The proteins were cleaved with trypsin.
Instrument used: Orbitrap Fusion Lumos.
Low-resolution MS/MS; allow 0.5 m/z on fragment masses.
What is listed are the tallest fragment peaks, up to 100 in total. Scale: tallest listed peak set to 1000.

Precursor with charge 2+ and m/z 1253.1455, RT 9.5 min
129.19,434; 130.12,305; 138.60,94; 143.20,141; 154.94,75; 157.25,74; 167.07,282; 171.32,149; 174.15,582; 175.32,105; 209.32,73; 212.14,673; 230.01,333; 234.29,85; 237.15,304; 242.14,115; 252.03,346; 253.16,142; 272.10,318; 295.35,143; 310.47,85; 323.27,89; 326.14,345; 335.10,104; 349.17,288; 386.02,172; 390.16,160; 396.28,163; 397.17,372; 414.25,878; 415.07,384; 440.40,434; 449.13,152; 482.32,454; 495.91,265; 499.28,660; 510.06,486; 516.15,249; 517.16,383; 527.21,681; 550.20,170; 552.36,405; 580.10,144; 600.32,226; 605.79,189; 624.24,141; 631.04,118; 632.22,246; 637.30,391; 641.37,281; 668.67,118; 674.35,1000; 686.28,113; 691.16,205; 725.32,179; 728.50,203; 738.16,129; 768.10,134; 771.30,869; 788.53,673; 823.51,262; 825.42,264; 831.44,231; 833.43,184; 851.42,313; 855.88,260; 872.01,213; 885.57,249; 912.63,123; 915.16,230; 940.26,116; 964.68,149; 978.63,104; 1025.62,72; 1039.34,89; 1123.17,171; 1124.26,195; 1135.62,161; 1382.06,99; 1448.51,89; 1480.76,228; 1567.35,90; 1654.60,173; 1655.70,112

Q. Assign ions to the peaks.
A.
ion	m/z
b4	414.25
b5	527.21
y8	788.53
a5	499.28
y4	440.40
b4-NH3	397.17
a3	230.01
y2	272.10
b8	851.42
a8	823.51
y16	1480.76
y7	691.16
b8-H2O	833.43
y18	1654.60
b4-H2O	396.28
b2	143.20
b6	624.24
b7	738.16
y18 iso1	1655.70
y11	1039.34
y1-H2O	157.25
b10	1025.62

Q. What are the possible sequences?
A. AADRLPNLSSPSAEGPPGPPPGPAPR
Chance of being right: 99%
Not ruled out: none

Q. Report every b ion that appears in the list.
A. b2, b4, b5, b6, b7, b8 and b10.

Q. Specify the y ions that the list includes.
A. y2, y4, y7, y8, y11, y16 and y18.

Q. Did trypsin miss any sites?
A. 1 (after R4).